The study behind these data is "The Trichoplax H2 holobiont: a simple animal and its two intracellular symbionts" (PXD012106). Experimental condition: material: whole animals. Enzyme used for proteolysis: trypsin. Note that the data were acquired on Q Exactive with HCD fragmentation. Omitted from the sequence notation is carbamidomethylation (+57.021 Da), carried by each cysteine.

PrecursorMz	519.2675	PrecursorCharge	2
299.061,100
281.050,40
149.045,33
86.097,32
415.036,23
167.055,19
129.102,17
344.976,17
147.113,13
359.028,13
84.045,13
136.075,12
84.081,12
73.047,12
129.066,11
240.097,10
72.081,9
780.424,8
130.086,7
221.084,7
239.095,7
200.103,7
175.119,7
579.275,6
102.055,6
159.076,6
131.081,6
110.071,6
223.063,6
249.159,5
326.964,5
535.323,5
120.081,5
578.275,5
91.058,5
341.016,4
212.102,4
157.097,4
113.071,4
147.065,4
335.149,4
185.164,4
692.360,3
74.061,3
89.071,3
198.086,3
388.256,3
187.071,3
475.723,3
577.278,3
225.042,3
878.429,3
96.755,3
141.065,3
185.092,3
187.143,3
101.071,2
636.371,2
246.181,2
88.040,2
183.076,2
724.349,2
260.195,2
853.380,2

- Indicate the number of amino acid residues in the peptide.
  Length: 10 residues.

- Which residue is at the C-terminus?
  Lysine (K).

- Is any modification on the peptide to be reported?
  No, none.

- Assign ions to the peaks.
  147.11 -> y1; 260.20 -> y2; 388.26 -> y4; 535.32 -> y5; 636.37 -> y6; 780.42 -> y8; 129.10 -> y1-H2O; 130.09 -> y1-NH3; 240.10 -> b2-H2O; 102.06 -> a1; 74.06 -> imm(T); 84.05 -> imm(E-H2O); 84.08 -> imm(K-NH3); 86.10 -> imm(L/I); 101.07 -> imm(Q); 120.08 -> imm(F)

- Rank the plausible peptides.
  EQGSTFGAIK
Conf.: near certain, 99%
Other candidates: none found

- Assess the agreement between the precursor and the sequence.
  +1.5 ppm, based on a calculated m/z of 519.2667.

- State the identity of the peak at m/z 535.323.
  The peak at m/z 535.323 comes from y5, that is, the last 5 residues (FGAIK), charge 1+.

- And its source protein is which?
  MAM and LDL-receptor class A domain-containing protein 1 (TRIADDRAFT_59472, B3S5T8, Trichoplax adhaerens), residues 4825 to 4834.